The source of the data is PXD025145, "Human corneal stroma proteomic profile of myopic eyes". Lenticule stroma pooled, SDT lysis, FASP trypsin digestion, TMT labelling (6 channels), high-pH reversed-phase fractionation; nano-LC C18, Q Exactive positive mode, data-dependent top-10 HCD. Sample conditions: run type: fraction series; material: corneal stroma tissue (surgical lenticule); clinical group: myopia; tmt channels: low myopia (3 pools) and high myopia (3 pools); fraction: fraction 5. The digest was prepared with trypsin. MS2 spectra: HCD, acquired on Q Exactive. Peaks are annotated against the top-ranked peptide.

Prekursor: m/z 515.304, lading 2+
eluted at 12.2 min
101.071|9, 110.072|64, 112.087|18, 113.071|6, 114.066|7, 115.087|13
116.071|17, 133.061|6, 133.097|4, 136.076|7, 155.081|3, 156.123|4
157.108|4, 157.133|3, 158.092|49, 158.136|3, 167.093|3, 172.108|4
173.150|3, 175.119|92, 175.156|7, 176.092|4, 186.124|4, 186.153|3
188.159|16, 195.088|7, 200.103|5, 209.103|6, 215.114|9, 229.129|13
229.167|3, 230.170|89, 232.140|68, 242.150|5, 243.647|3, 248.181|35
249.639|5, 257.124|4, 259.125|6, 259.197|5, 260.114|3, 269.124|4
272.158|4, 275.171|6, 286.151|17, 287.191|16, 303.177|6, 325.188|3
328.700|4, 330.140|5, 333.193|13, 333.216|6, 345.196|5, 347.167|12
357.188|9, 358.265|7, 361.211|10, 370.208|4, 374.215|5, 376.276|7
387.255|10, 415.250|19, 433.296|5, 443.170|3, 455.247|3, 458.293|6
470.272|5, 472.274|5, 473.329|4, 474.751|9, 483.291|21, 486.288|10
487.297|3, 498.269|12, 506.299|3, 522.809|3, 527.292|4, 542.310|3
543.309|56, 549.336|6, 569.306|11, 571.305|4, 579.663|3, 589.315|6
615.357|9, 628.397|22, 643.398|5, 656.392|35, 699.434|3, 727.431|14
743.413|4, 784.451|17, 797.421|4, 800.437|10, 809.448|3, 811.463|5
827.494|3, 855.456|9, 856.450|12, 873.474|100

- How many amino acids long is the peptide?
  Peptide length = 8 residues.

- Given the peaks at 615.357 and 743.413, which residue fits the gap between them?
  The gap amounts to 128.056; the matching residue is glutamine (Q) at residue mass 128.059.

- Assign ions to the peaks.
  y3 +QRA 374.215
y4 +L 487.297
y6 +AG 615.357
y7 +Q 743.413
b1 +[TMT6plex]-G 287.191
b2 +Q 415.250
b3 +A 486.288
b4 +G 543.309
b5 +L 656.392
b6 +Q 784.451
y2-NH3 229.129
y3-NH3 357.188
y4-NH3 470.272
y5-NH3 527.292
a1 259.197
a2 387.255
a3 458.293
a5 628.397
parent-H2O++ 506.299
Imm-Q 101.071
Imm-R-NH3 112.087
whole tag 230.170

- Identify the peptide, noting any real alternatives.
  [TMT6plex]-GQAGLQRA [99%]

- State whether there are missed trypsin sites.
  The chain stayed uncut after R7, which makes 1.

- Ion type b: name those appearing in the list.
  b1, b2, b3, b4, b5 and b6.

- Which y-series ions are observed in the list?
  y3, y4, y6 and y7.